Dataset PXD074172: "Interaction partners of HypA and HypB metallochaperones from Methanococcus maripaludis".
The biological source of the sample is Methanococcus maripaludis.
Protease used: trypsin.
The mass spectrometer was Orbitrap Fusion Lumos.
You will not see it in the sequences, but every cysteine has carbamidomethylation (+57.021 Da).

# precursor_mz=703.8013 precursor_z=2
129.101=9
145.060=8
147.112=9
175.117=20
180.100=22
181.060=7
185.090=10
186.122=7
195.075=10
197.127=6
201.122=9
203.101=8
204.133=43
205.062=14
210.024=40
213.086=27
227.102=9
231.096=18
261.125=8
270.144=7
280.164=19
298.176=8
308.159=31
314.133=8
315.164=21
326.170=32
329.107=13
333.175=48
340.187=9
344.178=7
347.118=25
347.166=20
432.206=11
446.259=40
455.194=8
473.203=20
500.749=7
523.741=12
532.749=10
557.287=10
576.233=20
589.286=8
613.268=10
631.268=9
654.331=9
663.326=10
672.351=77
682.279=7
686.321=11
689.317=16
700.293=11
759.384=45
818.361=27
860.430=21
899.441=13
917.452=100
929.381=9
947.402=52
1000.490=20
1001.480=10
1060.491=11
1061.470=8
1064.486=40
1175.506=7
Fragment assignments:
y8: 947.402
y7: 818.361
b4: 347.118
y3: 347.166
y1: 175.117
y5: 576.233
y6: 689.317
b4-H2O: 329.107
y9: 1060.491
y8-H2O: 929.381
b2: 145.060
y10: 1175.506
Sequence: SGSDIEEINDGDR, firm
Modifications: none
Elemental formula: C54H87N17O27
Mass error: -5.5 ppm
Explained intensity: 19%